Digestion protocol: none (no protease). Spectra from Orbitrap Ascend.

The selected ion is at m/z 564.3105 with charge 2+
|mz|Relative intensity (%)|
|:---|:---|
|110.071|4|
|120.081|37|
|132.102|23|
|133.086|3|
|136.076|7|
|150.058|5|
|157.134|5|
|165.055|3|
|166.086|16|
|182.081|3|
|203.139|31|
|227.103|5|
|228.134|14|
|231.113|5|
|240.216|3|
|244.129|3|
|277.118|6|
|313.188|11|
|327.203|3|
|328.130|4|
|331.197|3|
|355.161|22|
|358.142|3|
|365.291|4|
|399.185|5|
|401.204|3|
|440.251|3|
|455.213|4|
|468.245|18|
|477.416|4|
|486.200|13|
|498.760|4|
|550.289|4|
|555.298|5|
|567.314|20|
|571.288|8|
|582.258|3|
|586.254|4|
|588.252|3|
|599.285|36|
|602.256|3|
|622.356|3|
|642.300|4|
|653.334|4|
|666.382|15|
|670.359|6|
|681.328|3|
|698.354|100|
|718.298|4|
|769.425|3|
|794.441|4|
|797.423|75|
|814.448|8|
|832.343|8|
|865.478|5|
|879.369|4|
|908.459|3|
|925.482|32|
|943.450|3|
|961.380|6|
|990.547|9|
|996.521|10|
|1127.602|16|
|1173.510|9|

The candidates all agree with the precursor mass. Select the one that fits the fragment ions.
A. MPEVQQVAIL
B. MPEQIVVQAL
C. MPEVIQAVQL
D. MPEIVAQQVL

Answer: B

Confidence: 99%
Assigned peaks:
y1: 132.102
y2: 203.139
y3: 331.197
b3: 358.142
b4: 486.200
b5: 599.285
b6: 698.354
b7: 797.423
b8: 925.482
b9: 996.521
y3-H2O: 313.188
b5-NH3: 582.258
b6-NH3: 681.328
b8-NH3: 908.459
a5: 571.288
a6: 670.359
a7: 769.425
internal-PE: 227.103
internal-VQ: 228.134
internal-VVQ: 327.203
internal-PEQ: 355.161
internal-PEQI: 468.245
internal-PEQIV: 567.314
internal-PEQIVV: 666.382